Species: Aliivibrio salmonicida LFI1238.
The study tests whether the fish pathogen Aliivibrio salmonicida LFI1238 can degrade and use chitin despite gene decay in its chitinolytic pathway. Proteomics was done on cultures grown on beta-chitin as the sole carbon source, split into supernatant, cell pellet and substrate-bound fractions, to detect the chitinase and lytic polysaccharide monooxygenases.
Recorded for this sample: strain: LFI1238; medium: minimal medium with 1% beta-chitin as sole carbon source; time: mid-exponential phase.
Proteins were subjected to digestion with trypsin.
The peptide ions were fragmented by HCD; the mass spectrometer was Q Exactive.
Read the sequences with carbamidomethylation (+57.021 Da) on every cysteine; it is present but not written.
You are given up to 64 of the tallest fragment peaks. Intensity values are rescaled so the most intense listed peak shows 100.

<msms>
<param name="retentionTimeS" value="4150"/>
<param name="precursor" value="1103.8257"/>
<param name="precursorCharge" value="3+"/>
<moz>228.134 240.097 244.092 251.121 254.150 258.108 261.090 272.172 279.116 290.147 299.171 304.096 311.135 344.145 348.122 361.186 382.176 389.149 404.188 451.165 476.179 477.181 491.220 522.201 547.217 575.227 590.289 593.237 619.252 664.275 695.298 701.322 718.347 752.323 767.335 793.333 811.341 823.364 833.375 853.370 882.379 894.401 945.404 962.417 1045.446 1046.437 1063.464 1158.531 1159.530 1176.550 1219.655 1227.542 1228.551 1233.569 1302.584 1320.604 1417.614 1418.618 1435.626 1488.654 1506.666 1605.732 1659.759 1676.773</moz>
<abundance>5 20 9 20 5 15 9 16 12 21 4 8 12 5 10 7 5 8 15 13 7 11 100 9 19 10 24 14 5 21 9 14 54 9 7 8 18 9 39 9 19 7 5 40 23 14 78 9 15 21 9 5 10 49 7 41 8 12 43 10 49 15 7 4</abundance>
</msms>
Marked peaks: 228.13 int. QV | 240.10 int. EQ-H2O | 244.09 int. DQ | 251.12 a2 | 258.11 int. EQ | 261.09 int. ME | 279.12 b2 | 290.15 y2 | 299.17 int. QAV | 304.10 int. MGD | 348.12 int. SME | 361.19 int. AAAF | 382.18 int. FAY | 389.15 int. MEQ | 404.19 y3 | 451.17 b4 | 476.18 int. SMEQ | 491.22 y4 | 522.20 b5 | 575.23 b6-H2O | 590.29 y5 | 593.24 b6 | 664.28 b7 | 701.32 y6-NH3 | 718.35 y6 | 793.33 b8-H2O | 811.34 b8 | 833.38 y7 | 882.38 b9 | 894.40 y17-NH3++ | 962.42 y8 | 1045.45 b10 | 1046.44 y9-NH3 | 1063.46 y9 | 1158.53 b11 | 1159.53 y10-NH3 | 1176.55 y10 | 1227.54 b12-H2O | 1233.57 y11 | 1302.58 y12-H2O | 1320.60 y12 | 1417.61 y13-H2O | 1418.62 y13-H2O isotope | 1435.63 y13 | 1488.65 y14-H2O | 1506.67 y14 | 1605.73 y15 | 1676.77 y16
Best candidate: FMGDAAAFAYISMEQAVADSGLTEDQVSNDR 0.99
Modified residues: none
Theoretical neutral mass: 3308.4602 Da
Share of listed intensity explained: 87%
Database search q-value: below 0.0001
Protein's organism: Aliivibrio salmonicida
Measured neutral mass: 3308.455 Da
Order not fixed by the main ion series: F1-M2, G3-D4, S12-Q15, D30-R31